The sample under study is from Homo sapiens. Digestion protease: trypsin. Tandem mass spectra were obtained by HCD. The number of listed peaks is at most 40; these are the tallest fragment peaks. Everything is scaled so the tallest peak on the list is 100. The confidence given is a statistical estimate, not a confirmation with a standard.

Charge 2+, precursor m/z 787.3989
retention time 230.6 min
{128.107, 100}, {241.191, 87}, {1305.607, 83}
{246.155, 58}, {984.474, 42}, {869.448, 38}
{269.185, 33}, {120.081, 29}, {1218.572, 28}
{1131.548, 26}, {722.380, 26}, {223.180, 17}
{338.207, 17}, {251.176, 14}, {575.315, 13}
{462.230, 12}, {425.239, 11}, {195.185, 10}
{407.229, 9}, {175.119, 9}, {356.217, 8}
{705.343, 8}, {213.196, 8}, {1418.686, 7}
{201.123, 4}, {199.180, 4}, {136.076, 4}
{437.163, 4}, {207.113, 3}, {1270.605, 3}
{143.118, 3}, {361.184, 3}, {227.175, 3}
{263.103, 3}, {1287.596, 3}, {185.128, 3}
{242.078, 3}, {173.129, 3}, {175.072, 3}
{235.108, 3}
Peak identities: 175.119 is y1+ +R; 246.155 is y2+ +A; 361.184 is y3+ +D; 462.230 is y4+ +T; 575.315 is y5+ +L; 722.380 is y6+ +F; 869.448 is y7+ +F; 984.474 is y8+ +D; 1131.548 is y9+ +F; 1218.572 is y10+ +S; 1305.607 is y11+ +S; 1418.686 is y12+ +L; 269.185 is b2+ +[Acetyl]-LL; 356.217 is b3+ +S; 705.343 is b6+ +SFD; 1287.596 is y11-H2O+; 251.176 is b2-H2O+; 338.207 is b3-H2O+; 425.239 is b4-H2O+; 128.107 is a1+; 241.191 is a2+; 173.129 is int(LS-CO); 175.072 is int(SS); 201.123 is int(LS); 207.113 is int(SF-CO); 235.108 is int(SF); 263.103 is int(FD); 437.163 is int(SSFD); 120.081 is Imm-F
Best candidate: [Acetyl]-LLSSFDFFLTDAR, probability 0.99
PTMs: acetylation on the N-terminus
Molecular formula: C74H108N16O22
Calculated monoisotopic mass: 1572.7824 Da
Mass error: +0.5 ppm
Share of listed intensity explained: 91%
Cleavages seen: 12 of 12
From protein: Ribosomal L1 domain-containing protein 1 (RSL1D1, O76021)
Location: 148-160
Species: Homo sapiens
Observed mass: 1572.783 Da
Residues whose order the peaks leave open: none